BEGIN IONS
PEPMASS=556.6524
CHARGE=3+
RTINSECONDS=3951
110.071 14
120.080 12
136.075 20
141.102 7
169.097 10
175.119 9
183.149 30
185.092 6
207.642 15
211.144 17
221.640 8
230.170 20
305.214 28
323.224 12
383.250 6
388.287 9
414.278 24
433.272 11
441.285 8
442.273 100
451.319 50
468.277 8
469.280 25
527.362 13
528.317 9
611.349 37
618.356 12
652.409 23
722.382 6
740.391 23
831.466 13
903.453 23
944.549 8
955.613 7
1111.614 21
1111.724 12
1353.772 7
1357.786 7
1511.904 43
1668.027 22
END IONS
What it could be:
#1 (+304.21)-HIPLYEC(+57.02)K(+304.21)	confident
Formula: C64[13C]14H124N14[15N]4O19S
Error: -0.5 ppm
Intensity explained: 58%
Bond coverage: 6 of 7
Peak labels: 110.071 [immonium H], 136.075 [immonium Y], 183.149 [IP-CO internal], 211.144 [IP internal], 221.640 [b1++], 305.214 [intact tag], 383.250 [b4++], 414.278 [a1], 442.273 [b1], 451.319 [y1], 527.362 [a2], 611.349 [y2], 652.409 [b3], 722.382 [y3-H2O], 740.391 [y3], 903.453 [y4]

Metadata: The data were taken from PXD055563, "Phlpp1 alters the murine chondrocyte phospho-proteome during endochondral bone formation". Sample species: Mus musculus. Protease used: trypsin. Spectrometer: Orbitrap Fusion Lumos.